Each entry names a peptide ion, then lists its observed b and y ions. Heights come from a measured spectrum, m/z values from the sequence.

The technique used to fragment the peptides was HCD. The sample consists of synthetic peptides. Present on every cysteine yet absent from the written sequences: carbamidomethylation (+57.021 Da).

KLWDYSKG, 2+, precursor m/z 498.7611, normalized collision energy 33
<peak mz="755.336" i="999"/> y(6)
<peak mz="204.134" i="650"/> y(2)
<peak mz="291.166" i="550"/> y(3)
<peak mz="454.230" i="550"/> y(4)
<peak mz="868.420" i="550"/> y(7)
<peak mz="569.257" i="450"/> y(5)
<peak mz="242.186" i="250"/> b(2)
<peak mz="543.293" i="250"/> b(4)
<peak mz="428.266" i="200"/> b(3)
<peak mz="793.388" i="200"/> b(6)
<peak mz="706.356" i="150"/> b(5)

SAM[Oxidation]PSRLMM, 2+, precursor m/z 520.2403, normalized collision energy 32
<peak mz="734.369" i="999"/> y(6)
<peak mz="159.076" i="90"/> b(2)
<peak mz="881.404" i="80"/> y(7)
<peak mz="150.058" i="70"/> y(1)
<peak mz="441.206" i="60"/> y(7)++
<peak mz="306.112" i="50"/> b(3)
<peak mz="759.382" i="50"/> b(7)
<peak mz="637.316" i="40"/> y(5)
<peak mz="367.688" i="30"/> y(6)++
<peak mz="281.099" i="20"/> y(2)
<peak mz="380.195" i="20"/> b(7)++
<peak mz="550.284" i="20"/> y(4)
<peak mz="646.298" i="20"/> b(6)
<peak mz="890.422" i="20"/> b(8)
<peak mz="323.652" i="10"/> b(6)++

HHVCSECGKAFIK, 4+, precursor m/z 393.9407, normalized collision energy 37
<peak mz="275.125" i="999"/> b(2)
<peak mz="147.113" i="380"/> y(1)
<peak mz="374.194" i="250"/> b(3)
<peak mz="260.197" i="130"/> y(2)
<peak mz="478.302" i="100"/> y(4)
<peak mz="138.066" i="90"/> b(2)++
<peak mz="534.224" i="90"/> b(4)
<peak mz="407.265" i="70"/> y(3)
<peak mz="750.299" i="70"/> b(6)
<peak mz="621.256" i="60"/> b(5)
<peak mz="663.419" i="50"/> y(6)
<peak mz="967.351" i="50"/> b(8)
<peak mz="267.616" i="40"/> b(4)++
<peak mz="823.449" i="40"/> y(7)
<peak mz="311.132" i="30"/> b(5)++
<peak mz="412.228" i="30"/> y(7)++
<peak mz="910.329" i="30"/> b(7)
<peak mz="520.266" i="20"/> y(9)++
<peak mz="583.745" i="20"/> b(10)++

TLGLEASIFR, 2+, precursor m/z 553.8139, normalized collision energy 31
<peak mz="892.489" i="999"/> y(8)
<peak mz="722.383" i="340"/> y(6)
<peak mz="215.139" i="230"/> b(2)
<peak mz="593.341" i="230"/> y(5)
<peak mz="272.160" i="210"/> b(3)
<peak mz="522.303" i="90"/> y(4)
<peak mz="835.467" i="80"/> y(7)
<peak mz="175.119" i="30"/> y(1)
<peak mz="322.187" i="30"/> y(2)
<peak mz="385.245" i="20"/> b(4)
<peak mz="435.271" i="20"/> y(3)
<peak mz="1005.573" i="10"/> y(9)

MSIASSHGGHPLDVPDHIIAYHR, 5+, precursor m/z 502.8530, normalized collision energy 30
<peak mz="659.362" i="999"/> y(5)
<peak mz="727.031" i="480"/> y(20)+++
<peak mz="546.278" i="400"/> y(4)
<peak mz="561.296" i="330"/> y(9)++
<peak mz="773.412" i="240"/> y(13)++
<peak mz="610.830" i="230"/> y(10)++
<peak mz="772.446" i="190"/> y(6)
<peak mz="668.344" i="180"/> y(11)++
<peak mz="703.352" i="180"/> y(19)+++
<peak mz="515.944" i="160"/> y(13)+++
<peak mz="455.256" i="150"/> y(7)++
<peak mz="175.119" i="120"/> y(1)
<peak mz="219.080" i="120"/> b(2)
<peak mz="475.241" i="120"/> y(3)
<peak mz="1121.585" i="120"/> y(9)
<peak mz="645.331" i="100"/> y(17)+++
<peak mz="580.270" i="70"/> b(17)+++
<peak mz="724.886" i="70"/> y(12)++
<peak mz="645.798" i="60"/> b(13)++
<peak mz="674.342" i="60"/> y(18)+++
<peak mz="695.333" i="60"/> b(14)++
<peak mz="898.963" i="50"/> y(16)++
<peak mz="312.178" i="40"/> y(2)
<peak mz="801.372" i="40"/> b(16)++
<peak mz="386.727" i="20"/> y(6)++
<peak mz="483.217" i="20"/> b(10)++
<peak mz="599.645" i="20"/> y(16)+++
<peak mz="909.505" i="20"/> y(7)
<peak mz="330.185" i="10"/> y(5)++
<peak mz="1024.532" i="10"/> y(8)

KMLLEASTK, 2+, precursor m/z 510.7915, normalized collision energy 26
<peak mz="892.481" i="999"/> y(8)
<peak mz="761.440" i="959"/> y(7)
<peak mz="648.356" i="330"/> y(6)
<peak mz="535.272" i="170"/> y(5)
<peak mz="406.230" i="140"/> y(4)
<peak mz="147.113" i="110"/> y(1)
<peak mz="260.143" i="110"/> b(2)
<peak mz="373.227" i="90"/> b(3)
<peak mz="874.470" i="80"/> b(8)
<peak mz="248.160" i="60"/> y(2)
<peak mz="335.193" i="60"/> y(3)
<peak mz="486.311" i="50"/> b(4)
<peak mz="615.353" i="40"/> b(5)
<peak mz="773.423" i="40"/> b(7)
<peak mz="686.391" i="30"/> b(6)